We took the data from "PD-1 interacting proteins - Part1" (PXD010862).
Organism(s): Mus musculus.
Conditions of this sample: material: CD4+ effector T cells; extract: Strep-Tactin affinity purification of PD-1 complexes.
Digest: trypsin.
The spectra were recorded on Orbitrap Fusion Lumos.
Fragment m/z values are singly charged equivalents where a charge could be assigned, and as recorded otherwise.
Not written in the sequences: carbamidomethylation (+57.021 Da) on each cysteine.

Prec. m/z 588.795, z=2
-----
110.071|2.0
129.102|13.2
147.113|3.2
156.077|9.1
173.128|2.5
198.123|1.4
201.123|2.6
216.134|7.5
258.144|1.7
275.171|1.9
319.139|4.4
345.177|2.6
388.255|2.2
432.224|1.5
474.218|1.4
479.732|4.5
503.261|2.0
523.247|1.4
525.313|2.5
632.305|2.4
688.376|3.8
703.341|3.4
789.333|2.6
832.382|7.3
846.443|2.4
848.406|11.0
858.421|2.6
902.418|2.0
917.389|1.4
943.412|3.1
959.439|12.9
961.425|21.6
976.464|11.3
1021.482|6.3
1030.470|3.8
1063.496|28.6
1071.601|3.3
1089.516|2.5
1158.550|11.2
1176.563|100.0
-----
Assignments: y1 +K (147.113), y2 +Q (275.171), y3 +L (388.255), y4 +H (525.313), y5 +Y (688.376), y6 +C (848.406), y7 +Q (976.464), y8 +S (1063.496), b2 +LS (201.123), b6 (789.333), b7 +L (902.418), b8 +Q (1030.470), y1-H2O (129.102), y2-NH3 (258.144), y7-NH3 (959.439), y8-H2O++ (523.247), a2 (173.128), H immonium (110.071)
Putative peptide: LSQCYHLQK (0.99)
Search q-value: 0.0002
Observed mass: 1175.575 Da
Order not shown by the fragments: none